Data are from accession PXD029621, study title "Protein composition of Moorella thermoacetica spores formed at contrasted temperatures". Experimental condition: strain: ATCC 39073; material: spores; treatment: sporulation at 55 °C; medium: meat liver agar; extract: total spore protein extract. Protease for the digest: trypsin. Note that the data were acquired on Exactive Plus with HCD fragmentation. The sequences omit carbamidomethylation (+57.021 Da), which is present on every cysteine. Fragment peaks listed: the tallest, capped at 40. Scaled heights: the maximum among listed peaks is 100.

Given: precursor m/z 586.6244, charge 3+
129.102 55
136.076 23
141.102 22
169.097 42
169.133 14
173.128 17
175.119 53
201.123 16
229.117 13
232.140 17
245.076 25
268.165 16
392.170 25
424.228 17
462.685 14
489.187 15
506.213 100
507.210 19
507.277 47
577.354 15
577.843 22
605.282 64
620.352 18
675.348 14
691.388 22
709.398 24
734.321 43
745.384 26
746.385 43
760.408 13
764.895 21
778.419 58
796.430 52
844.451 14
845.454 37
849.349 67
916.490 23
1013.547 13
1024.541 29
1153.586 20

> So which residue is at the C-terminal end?
Arginine, symbol R.

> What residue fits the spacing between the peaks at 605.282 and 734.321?
That is a gap of 129.039, so it matches glutamate (E) (residue mass 129.043).

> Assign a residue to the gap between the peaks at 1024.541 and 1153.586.
They sit 129.045 apart, and that matches glutamate (E) (residue mass 129.043).

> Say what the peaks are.
  173.128 int(SL-CO)
  175.119 y1
  201.123 int(SL)
  229.117 int(LD)
  232.140 y2
  245.076 int(DE)
  268.165 int(PVA)
  392.170 y3
  424.228 b4-H2O
  489.187 y4-NH3
  506.213 y4
  605.282 y5
  620.352 b6-H2O
  691.388 b7-H2O
  709.398 b7
  734.321 y6
  778.419 b8-H2O
  796.430 b8
  849.349 y7
  1024.541 b10
  1153.586 b11

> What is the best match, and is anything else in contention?
EGVRPVASLDEVNCGR (99%)

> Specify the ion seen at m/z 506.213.
m/z 506.213 is labelled y4, which refers to the last 4 residues (NCGR), charge 1+.